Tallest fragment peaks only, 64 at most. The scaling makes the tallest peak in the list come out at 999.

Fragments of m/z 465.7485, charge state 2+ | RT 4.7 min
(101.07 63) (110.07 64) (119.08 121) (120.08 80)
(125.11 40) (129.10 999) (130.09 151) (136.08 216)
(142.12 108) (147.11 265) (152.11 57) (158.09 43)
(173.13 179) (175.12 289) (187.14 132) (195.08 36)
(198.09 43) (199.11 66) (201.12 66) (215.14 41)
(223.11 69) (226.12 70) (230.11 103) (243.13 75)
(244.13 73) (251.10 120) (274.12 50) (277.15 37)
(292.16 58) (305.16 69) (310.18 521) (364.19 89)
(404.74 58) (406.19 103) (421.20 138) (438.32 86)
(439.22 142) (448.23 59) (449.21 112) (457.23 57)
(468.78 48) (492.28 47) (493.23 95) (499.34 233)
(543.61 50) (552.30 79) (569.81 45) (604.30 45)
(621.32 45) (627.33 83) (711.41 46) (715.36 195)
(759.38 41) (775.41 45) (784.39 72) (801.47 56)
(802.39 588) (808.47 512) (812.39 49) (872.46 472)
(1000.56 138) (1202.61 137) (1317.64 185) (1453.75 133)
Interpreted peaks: 129.10 (y1-H2O) | 130.09 (y1-NH3) | 136.08 (imm(Y)) | 147.11 (y1) | 199.11 (b2-NH3) | 292.16 (y2-H2O) | 310.18 (y2) | 364.19 (internal SYL) | 406.19 (internal YLE) | 421.20 (y3-H2O) | 439.22 (y3) | 457.23 (parent-NH3++) | 492.28 (b4) | 493.23 (internal SYLE) | 552.30 (y4) | 604.30 (b5-NH3) | 621.32 (b5) | 715.36 (y5) | 784.39 (b6) | 802.39 (y6)
Possible sequences:
- KSYLEYK (almost certain, 99%)
PTMs: none
Calculated mass: 929.4858 Da
Error: -3.6 ppm
Matched intensity: 46%
Order not shown by the fragments: none

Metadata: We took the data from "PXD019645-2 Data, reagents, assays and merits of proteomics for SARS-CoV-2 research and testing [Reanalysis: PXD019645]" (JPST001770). The enzyme used for digestion was trypsin. The measurements were made on Orbitrap Fusion Lumos.